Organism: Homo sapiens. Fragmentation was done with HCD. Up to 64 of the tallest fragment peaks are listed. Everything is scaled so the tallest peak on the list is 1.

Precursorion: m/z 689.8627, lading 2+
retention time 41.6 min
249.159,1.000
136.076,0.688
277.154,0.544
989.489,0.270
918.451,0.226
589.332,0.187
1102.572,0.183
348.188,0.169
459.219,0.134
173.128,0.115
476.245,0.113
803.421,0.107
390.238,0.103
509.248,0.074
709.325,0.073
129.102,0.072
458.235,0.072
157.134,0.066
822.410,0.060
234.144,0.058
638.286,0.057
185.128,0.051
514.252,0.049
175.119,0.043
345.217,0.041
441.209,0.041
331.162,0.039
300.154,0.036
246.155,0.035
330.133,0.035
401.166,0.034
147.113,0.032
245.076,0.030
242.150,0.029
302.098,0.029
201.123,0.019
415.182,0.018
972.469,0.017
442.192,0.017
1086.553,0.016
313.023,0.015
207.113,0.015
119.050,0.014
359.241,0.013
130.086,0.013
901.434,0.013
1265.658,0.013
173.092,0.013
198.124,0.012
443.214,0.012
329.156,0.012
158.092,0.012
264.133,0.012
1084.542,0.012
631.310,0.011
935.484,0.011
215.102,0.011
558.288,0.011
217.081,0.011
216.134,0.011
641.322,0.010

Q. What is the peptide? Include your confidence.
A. LYLAN[+0.9840]DVIQNSK - almost certain, 99%

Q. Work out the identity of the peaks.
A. {"a2": 249.159, "Imm-Y": 136.076, "b2": 277.154, "y9": 989.489, "y8": 918.451, "y5": 589.332, "y10": 1102.572, "y3": 348.188, "y4-NH3": 459.219, "y4": 476.245, "y7": 803.421, "b3": 390.238, "y1-H2O": 129.102, "y4-H2O": 458.235, "LA-CO internal": 157.134, "y2": 234.144, "LA internal": 185.128, "y3-NH3": 331.162, "LAN[+0.9840] internal": 300.154, "AN[+0.9840]DV internal": 401.166, "y1": 147.113, "IQ internal": 242.150, "AN[+0.9840]D internal": 302.098, "LAN[+0.9840]D internal": 415.182, "y9-NH3": 972.469, "y1-NH3": 130.086, "N[+0.9840]DVI internal": 443.214, "DV internal": 215.102, "b5-H2O": 558.288, "y2-H2O": 216.134}

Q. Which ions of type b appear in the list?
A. b2 and b3.